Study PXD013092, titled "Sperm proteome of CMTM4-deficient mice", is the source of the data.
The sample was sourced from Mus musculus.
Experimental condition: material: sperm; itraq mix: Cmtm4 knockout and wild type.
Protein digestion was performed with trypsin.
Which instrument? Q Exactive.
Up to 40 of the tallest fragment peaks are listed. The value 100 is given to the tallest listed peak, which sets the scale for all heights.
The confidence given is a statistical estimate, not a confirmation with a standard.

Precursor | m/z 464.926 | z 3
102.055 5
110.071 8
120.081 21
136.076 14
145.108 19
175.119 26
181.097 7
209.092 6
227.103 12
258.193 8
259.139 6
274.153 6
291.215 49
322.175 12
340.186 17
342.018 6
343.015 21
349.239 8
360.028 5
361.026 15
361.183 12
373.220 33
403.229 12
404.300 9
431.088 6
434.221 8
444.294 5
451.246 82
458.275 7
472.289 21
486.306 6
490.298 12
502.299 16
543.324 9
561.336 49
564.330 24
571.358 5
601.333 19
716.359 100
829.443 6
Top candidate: (itraq4)-IDVEDILC(cam)K(itraq4)
Confidence: 99%
PTMs: an iTRAQ 4-plex tag on the N-terminus, carbamidomethylation on C8 and an iTRAQ 4-plex tag on K9 | Protein: TBC1 domain family member 15 (Tbc1d15, Q9CXF4) | Position in protein: 581-589 | Protein's organism: Mus musculus | Observed mass: 1391.756 Da | Residues whose order the peaks leave open: none
Annotated peaks: 102.055 = imm. E, 145.108 = whole tag, 258.193 = b1, 274.153 = y3-NH3++, 291.215 = y1, 373.220 = b2, 434.221 = y2-NH3, 444.294 = a3, 451.246 = y2, 472.289 = b3, 564.330 = y3, 601.333 = b4, 716.359 = b5, 829.443 = b6